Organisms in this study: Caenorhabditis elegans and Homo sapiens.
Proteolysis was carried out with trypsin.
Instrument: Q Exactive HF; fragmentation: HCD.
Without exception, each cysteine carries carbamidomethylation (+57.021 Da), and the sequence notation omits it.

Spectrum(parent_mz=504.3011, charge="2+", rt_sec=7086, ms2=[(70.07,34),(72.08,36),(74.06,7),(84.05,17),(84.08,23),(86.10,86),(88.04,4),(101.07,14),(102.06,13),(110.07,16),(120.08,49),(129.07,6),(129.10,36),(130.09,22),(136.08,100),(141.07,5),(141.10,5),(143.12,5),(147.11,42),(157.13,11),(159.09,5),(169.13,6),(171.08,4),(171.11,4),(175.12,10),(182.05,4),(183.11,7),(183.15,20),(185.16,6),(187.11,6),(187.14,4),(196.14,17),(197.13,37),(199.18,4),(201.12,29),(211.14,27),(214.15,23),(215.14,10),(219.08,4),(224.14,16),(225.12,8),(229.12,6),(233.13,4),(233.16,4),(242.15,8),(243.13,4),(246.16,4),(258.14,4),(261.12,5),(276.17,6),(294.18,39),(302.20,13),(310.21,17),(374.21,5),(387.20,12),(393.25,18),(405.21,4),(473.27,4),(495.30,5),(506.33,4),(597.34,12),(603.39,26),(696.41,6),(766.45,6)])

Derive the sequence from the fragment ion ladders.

The precursor ion at m/z 504.3011 carries charge 2+, so its neutral mass is 1006.588 Da.

For the y series, read from the C-terminus and start from water plus a proton (19.018):
y1 147.11: +128.09 = K
y2 294.18: +147.07 = F
y3 393.25: +99.07 = V
y4 506.33: +113.08 = L/I
y5 603.39: +97.06 = P
y6 766.45: +163.06 = Y
From the final y ion to the whole peptide (MH+): 241.14 = a gap, perhaps L/I + Q

With a proton (1.007) as the starting point, the b ladder from the N-terminus reads:
b2 242.15: +241.14 = a gap, perhaps L/I + Q
b3 405.21: +163.06 = Y

That gives <241.14>YPLVFK; these steps do not settle the rest. L stands for leucine or isoleucine, which have the same mass.

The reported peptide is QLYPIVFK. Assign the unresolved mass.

241.14: QL, 241.143 by calculation
The peptide's calculated mass is 1006.585 Da.

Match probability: 99%
Interpreted peaks:
mz,ion
147.11,y1
294.18,y2
393.25,y3
506.33,y4
603.39,y5
302.20,y5^2+
766.45,y6
242.15,b2
405.21,b3
129.10,y1-H2O
130.09,y1-NH3
224.14,b2-H2O
225.12,b2-NH3
387.20,b3-H2O
597.34,b5-H2O
696.41,b6-H2O
101.07,a1
214.15,a2
495.30,precursor-H2O^2+
183.15,internal-PI-CO
211.14,internal-PI
233.13,internal-YP-CO
261.12,internal-YP
310.21,internal-PIV
374.21,internal-LYP
473.27,internal-YPIV
70.07,imm P
72.08,imm V
84.05,imm Q-NH3
84.08,imm K-NH3
86.10,imm L/I
120.08,imm F
136.08,imm Y